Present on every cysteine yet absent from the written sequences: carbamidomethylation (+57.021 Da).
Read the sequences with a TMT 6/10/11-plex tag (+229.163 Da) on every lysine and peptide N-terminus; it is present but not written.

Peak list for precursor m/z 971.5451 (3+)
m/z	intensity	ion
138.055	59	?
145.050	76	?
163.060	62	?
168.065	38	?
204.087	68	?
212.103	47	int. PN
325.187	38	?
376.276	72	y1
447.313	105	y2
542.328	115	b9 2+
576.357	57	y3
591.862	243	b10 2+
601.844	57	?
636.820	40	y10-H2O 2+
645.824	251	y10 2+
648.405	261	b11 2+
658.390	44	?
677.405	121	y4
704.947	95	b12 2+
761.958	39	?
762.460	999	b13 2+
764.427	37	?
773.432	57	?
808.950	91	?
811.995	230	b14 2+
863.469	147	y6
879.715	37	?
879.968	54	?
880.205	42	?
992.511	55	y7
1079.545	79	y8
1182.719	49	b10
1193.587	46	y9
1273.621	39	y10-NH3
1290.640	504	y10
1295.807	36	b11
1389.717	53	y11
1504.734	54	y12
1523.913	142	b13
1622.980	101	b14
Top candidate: RLVGQGATAVLLDVPNSEGETEAK
How sure: 0.99
Modifications: only the fixed ones | Elemental formula: C120[13C]8H216N32[15N]2O42 | Precursor mass error: +3.9 ppm | Measured neutral mass: 2911.613 Da | Order taken from the database: R1-A9, G19-E20

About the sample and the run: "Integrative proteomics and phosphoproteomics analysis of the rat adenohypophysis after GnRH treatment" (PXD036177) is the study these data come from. The sample comes from Rattus norvegicus. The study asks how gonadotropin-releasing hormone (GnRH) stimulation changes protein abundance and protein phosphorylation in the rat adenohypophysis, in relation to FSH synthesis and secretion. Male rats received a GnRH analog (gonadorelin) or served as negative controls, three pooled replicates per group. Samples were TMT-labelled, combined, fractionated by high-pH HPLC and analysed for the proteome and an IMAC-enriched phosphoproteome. The sample: material: adenohypophysis; multiplexed conditions: negative control and GnRH (gonadorelin) treated. The peptides result from digestion with trypsin. Measured on Q Exactive HF (HCD).